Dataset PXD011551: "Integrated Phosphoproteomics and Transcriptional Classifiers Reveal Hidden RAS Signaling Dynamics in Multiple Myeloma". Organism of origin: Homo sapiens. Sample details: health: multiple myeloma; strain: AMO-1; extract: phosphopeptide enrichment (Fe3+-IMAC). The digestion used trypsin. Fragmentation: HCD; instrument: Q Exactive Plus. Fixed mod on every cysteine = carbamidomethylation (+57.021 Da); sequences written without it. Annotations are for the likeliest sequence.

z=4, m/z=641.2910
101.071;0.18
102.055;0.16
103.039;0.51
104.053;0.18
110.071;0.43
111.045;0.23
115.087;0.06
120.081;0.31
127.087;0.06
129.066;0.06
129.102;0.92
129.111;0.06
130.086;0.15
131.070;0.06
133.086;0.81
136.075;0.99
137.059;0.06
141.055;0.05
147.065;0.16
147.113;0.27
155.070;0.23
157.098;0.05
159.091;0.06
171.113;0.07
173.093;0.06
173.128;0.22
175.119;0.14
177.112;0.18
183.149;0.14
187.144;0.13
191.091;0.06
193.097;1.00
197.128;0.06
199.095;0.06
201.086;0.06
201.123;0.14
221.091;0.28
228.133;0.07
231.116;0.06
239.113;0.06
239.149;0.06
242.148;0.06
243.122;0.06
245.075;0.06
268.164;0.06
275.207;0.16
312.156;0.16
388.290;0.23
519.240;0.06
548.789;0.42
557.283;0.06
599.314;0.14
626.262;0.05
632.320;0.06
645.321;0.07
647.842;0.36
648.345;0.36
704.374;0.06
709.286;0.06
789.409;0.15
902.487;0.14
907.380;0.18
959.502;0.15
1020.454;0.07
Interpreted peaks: 147.113 = y(1) +K; 275.207 = y(2) +K; 388.290 = y(3) +I; 902.487 = y(8); 959.502 = y(9) +G; 548.789 = y(10)^2 +H; 599.314 = y(11)^2 +T; 647.842 = y(12)^2 +P; 704.374 = y(13)^2 +I; 221.091 = b(2) +GY; 129.102 = y(1)-18; 130.086 = y(1)-17; 645.321 = b(6)-98; 193.097 = a(2); 228.133 = internal LN; 239.113 = internal TH; 104.053 = Imm-M; 110.071 = Imm-H; 136.075 = Imm-Y; 648.345 = y(12)^2 M+1
Rank 1: GYLT(ph)DLNS(ph)MIPTHGGDINDIKK
ID confidence: high, 98%
Elemental formula: C104H170N28O41P2S
Error: +2.9 ppm
Backbone bonds with an ion: 10 of 21
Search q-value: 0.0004
Taxon: Homo sapiens
Precursor neutral mass: 2561.135 Da
Order not shown by the fragments: G1-Y2, L3-M9, G15-D19